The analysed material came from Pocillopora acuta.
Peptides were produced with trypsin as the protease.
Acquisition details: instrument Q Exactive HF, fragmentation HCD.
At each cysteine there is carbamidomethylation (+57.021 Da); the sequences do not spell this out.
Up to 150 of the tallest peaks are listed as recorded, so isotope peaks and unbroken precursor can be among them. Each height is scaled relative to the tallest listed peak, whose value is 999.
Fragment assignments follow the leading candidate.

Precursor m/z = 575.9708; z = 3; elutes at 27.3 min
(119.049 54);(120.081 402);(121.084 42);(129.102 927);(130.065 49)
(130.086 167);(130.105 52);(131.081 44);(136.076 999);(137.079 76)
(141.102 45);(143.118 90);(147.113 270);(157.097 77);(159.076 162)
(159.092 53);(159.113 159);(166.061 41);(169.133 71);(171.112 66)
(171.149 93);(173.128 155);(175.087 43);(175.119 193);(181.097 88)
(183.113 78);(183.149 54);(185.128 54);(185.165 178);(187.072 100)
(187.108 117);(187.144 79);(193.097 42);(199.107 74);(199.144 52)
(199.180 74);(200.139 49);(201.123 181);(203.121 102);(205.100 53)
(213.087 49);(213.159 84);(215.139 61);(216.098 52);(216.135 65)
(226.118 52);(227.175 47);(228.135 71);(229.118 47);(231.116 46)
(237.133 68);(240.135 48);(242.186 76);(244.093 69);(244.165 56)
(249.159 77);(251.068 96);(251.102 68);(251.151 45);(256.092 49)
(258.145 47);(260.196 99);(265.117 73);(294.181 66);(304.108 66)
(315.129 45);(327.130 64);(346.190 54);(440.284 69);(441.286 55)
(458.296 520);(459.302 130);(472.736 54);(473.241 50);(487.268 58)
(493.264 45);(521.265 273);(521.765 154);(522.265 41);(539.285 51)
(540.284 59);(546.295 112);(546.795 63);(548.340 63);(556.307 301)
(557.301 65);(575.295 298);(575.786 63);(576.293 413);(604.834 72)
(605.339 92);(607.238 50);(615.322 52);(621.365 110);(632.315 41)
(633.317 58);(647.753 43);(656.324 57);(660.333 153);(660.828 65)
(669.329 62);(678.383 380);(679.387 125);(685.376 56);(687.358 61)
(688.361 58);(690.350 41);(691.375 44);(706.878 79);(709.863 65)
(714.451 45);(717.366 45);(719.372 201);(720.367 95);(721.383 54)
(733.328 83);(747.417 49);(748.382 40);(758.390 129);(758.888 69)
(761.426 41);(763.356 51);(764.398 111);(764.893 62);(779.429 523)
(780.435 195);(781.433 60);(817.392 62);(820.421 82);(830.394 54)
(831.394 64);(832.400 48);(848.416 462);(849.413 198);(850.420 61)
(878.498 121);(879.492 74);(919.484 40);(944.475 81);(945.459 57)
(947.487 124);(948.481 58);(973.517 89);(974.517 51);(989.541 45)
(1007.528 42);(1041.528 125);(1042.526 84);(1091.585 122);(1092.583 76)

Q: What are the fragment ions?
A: 147.113 is y1 | 260.196 is y2 | 458.296 is y4 | 621.365 is y5 | 678.383 is y6 | 779.429 is y7 | 878.498 is y8 | 242.186 is b2 | 556.307 is b5 | 719.372 is b6 | 848.416 is b7 | 947.487 is b8 | 129.102 is y1-H2O | 130.086 is y1-NH3 | 440.284 is y4-H2O | 761.426 is y7-H2O | 539.285 is b5-NH3 | 831.394 is b7-NH3 | 691.375 is a6 | 820.421 is a7 | 919.484 is a8 | 240.135 is VTG-H2O internal | 258.145 is VTG internal | 315.129 is AQD internal | 136.076 is imm. Y | 130.105 is y1-H2O M+1 | 137.079 is imm. Y M+1 | 459.302 is y4 M+1 | 679.387 is y6 M+1 | 780.435 is y7 M+1 | 781.433 is y7 M+2 | 832.400 is b7-NH3 M+1 | 849.413 is b7 M+1 | 850.420 is b7 M+2

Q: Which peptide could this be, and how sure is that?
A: KLAQDYEVTGYPTLK
ID confidence: 0.99
Other possibilities: none in contention

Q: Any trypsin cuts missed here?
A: 1; cleavage was missed after K1.